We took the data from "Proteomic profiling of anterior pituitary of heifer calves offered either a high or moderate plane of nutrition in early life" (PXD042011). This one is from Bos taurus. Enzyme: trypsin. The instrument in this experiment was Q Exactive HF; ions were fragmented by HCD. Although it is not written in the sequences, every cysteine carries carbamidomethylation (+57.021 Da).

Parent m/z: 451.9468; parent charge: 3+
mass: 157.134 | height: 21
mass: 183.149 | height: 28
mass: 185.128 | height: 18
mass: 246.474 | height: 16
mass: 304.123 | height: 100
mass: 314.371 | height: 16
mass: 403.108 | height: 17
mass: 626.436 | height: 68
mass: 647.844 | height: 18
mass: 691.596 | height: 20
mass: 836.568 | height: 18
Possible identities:
1. LAEGFPLPLLRK, strong, 90%
Modified residues: none | Monoisotopic mass: 1352.8180 Da | Error: +0.4 ppm | Explained intensity: 37% | Bond coverage: 3 of 11 | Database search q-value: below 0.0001 | Protein match: Lipopolysaccharide-binding protein (LBP, Q2TBI0) | Position in protein: 444-455 | Taxon: Bos taurus | Precursor neutral mass: 1352.819 Da | Order not shown by the fragments: L1-A2, E3-F5, P6-L7, P8-K12
Annotation:
mass: 157.134 | height: 21 | label: a2
mass: 183.149 | height: 28 | label: none
mass: 185.128 | height: 18 | label: b2
mass: 246.474 | height: 16 | label: none
mass: 304.123 | height: 100 | label: none
mass: 314.371 | height: 16 | label: none
mass: 403.108 | height: 17 | label: none
mass: 626.436 | height: 68 | label: y5
mass: 647.844 | height: 18 | label: none
mass: 691.596 | height: 20 | label: none
mass: 836.568 | height: 18 | label: y7